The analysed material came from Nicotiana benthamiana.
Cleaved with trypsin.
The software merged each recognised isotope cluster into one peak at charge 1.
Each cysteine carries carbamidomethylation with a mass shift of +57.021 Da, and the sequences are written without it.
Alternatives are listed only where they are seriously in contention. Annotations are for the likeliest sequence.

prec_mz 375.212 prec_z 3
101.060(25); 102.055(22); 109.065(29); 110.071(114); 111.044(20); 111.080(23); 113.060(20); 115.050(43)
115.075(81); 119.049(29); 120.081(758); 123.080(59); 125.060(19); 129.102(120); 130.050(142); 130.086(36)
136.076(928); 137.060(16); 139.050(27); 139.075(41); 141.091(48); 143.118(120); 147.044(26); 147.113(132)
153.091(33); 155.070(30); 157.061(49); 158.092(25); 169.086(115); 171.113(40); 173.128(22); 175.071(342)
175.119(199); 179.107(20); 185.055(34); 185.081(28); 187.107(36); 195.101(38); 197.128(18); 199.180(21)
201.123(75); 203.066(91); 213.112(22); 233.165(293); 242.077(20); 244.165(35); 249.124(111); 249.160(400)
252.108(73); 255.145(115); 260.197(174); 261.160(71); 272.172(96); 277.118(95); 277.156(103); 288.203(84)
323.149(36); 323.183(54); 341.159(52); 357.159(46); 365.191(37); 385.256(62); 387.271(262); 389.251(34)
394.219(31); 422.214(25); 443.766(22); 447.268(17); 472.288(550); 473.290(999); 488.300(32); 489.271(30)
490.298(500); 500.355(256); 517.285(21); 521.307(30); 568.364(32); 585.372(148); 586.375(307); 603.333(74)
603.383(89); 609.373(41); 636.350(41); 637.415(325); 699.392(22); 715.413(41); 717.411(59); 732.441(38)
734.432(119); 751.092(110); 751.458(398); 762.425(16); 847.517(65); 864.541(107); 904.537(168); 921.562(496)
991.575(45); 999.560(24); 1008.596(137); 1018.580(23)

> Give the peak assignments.
921.562: y8; 751.458: y6; 175.071: a2; 637.415: y5; 387.271: y3; 500.355: y4; 175.119: y1; 904.537: y8-NH3; 1008.596: y9; 734.432: y6-NH3; 110.071: imm. H; 864.541: y7; 203.066: b2; 288.203: y2; 847.517: y7-NH3; 991.575: y9-NH3; 365.191: LNH internal; 185.055: b2-H2O; 422.214: GLNH internal; 158.092: y1-NH3; 242.077: b3-H2O

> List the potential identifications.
{"DSGLNHIVIR": "99%"}

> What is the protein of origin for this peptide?
Uncharacterized protein ycf39 isoform X1 (LOC104240566, A0A1U7XVS1, Nicotiana sylvestris), residues 214 to 223 (other genes whose proteins hold it: 1).

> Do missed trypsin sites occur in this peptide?
No, none.

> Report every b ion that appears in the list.
b2.